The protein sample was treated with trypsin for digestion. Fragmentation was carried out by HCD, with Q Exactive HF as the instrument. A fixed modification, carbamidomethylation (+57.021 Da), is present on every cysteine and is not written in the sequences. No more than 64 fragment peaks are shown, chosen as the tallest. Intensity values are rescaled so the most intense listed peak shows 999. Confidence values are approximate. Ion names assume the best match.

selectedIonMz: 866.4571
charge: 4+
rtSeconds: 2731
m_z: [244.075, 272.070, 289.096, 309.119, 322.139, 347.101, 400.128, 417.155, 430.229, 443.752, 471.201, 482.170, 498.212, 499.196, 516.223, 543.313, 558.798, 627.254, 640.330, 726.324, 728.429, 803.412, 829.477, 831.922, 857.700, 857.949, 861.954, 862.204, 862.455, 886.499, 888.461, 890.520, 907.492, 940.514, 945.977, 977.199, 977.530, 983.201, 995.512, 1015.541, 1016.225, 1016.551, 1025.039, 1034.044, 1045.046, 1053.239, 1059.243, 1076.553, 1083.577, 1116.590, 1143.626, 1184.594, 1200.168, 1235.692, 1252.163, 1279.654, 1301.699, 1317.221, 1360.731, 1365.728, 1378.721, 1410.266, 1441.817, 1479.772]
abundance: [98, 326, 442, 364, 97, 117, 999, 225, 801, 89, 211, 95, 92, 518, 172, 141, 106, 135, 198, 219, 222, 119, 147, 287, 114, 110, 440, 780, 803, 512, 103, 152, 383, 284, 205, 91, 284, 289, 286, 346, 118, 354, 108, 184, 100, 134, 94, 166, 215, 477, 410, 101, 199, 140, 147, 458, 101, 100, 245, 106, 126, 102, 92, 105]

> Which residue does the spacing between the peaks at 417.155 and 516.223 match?
The two peaks differ by 99.068; this matches valine (V), residue mass 99.068.

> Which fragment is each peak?
430.229 (y4+), 543.313 (y5+), 728.429 (y7+), 829.477 (y8+), 886.499 (y9+), 443.752 (y9++), 1015.541 (y10+), 1116.590 (y11+), 558.798 (y11++), 1279.654 (y12+), 640.330 (y12++), 1378.721 (y13+), 1479.772 (y14+), 1143.626 (y22++), 1200.168 (y23++), 1235.692 (y24++), 1317.221 (y25++), 1360.731 (y26++), 907.492 (y26+++), 1410.266 (y27++), 940.514 (y27+++), 983.201 (y28+++), 1016.225 (y29+++), 289.096 (b2+), 417.155 (b3+), 516.223 (b4+), 272.070 (b2-NH3+), 400.128 (b3-NH3+), 498.212 (b4-H2O+), 499.196 (b4-NH3+), 627.254 (b5-NH3+), 726.324 (b6-NH3+), 1034.044 (b19-H2O++), 1083.577 (b20-H2O++), 861.954 (precursor-H2O++++), 862.204 (precursor-NH3++++), 322.139 (SYA internal), 862.455 (precursor-NH3++++ isotope), 1016.551 (y29+++ isotope)

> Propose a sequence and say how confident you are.
QCQVQVSYAIGVARPINVTVYTEGTGKIPDAK
Confidence: 99%
Other candidates: none